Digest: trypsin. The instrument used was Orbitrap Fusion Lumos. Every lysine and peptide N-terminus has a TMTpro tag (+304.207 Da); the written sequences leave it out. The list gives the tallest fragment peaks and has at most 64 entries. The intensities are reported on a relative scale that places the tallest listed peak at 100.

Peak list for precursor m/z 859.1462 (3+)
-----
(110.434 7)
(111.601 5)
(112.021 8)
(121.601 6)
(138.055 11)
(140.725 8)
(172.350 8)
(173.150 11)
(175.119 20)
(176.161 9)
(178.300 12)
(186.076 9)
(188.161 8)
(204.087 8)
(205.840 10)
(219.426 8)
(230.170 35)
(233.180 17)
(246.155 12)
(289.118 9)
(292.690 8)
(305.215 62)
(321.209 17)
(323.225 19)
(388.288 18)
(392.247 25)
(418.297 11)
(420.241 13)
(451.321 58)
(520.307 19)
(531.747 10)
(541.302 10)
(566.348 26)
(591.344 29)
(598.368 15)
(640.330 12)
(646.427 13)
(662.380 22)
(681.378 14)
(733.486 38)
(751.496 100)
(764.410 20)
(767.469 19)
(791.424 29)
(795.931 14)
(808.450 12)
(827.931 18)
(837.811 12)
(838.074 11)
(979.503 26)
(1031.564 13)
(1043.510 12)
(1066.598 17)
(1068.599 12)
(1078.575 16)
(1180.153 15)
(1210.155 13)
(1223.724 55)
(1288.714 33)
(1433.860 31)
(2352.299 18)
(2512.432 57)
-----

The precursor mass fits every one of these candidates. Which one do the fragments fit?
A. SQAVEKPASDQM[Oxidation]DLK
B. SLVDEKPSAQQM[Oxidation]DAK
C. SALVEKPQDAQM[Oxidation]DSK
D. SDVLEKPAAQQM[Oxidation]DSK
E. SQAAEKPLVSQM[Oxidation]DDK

The peptide is SQAAEKPLVSQM[Oxidation]DDK (E).

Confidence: 99%
Ion assignments: 305.215 is tag ion | 392.247 is b1+ | 451.321 is y1+ | 520.307 is b2+ | 566.348 is y2+ | 591.344 is b3+ | 662.380 is b4+ | 681.378 is y3+ | 764.410 is y4-CH4SO+ | 791.424 is b5+ | 837.811 is p-CH4SO+++ | 979.503 is y6-CH4SO+ | 1043.510 is y6+ | 1078.575 is y7-CH4SO+ | 1223.724 is b6+ | 1288.714 is y9-CH4SO+ | 1433.860 is b8+